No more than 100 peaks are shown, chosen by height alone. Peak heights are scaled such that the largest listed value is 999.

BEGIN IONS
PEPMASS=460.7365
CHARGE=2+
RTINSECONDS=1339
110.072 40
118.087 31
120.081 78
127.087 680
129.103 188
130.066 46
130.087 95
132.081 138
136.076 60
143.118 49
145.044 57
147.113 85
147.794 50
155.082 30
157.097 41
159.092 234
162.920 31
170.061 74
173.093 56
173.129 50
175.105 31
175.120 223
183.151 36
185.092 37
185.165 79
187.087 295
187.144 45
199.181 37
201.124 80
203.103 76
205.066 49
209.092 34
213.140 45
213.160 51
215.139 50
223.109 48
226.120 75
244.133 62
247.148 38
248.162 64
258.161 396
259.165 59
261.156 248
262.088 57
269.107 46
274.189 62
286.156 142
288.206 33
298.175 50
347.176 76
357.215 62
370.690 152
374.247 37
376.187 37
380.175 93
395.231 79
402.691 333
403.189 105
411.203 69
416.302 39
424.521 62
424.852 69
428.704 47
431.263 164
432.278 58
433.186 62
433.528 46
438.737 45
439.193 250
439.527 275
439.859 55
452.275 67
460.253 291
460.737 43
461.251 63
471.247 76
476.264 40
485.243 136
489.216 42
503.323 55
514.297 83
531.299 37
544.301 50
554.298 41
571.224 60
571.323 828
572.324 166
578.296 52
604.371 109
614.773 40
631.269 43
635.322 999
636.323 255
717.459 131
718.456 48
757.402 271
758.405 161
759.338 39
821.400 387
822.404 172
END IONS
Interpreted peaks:
129.103: y1-H2O
130.087: y1-NH3
147.113: y1
159.092: W immonium
244.133: y2-NH3
258.161: a2
259.165: a2 iso1
261.156: y2
262.088: int. GM(+15.99)G
286.156: b2
357.215: y3-NH3
402.691: y7-NH3²⁺
403.189: y7-NH3²⁺ iso1
411.203: y7²⁺
431.263: y4
460.737: precursor²⁺
514.297: y5-CH4SO
571.323: y6-CH4SO
572.324: y6-CH4SO iso1
578.296: y5
635.322: y6
636.323: y6 iso1
757.402: y7-CH4SO
758.405: y7-CH4SO iso1
821.400: y7
822.404: y7 iso1
Matches:
  VWGM(+15.99)GLNK (confident, 99%)
Modifications: oxidation on M4
Chemical formula: C41H65N11O11S
Theoretical neutral mass: 919.4586 Da
Backbone bonds with an ion: 6 of 7
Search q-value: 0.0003
Protein's organism: Homo sapiens
Precursor neutral mass: 919.458 Da
Order taken from the database: G5-L6

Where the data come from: Sample organism: Homo sapiens. Proteins were digested with trypsin. Instrument: LTQ Orbitrap; fragmentation: HCD.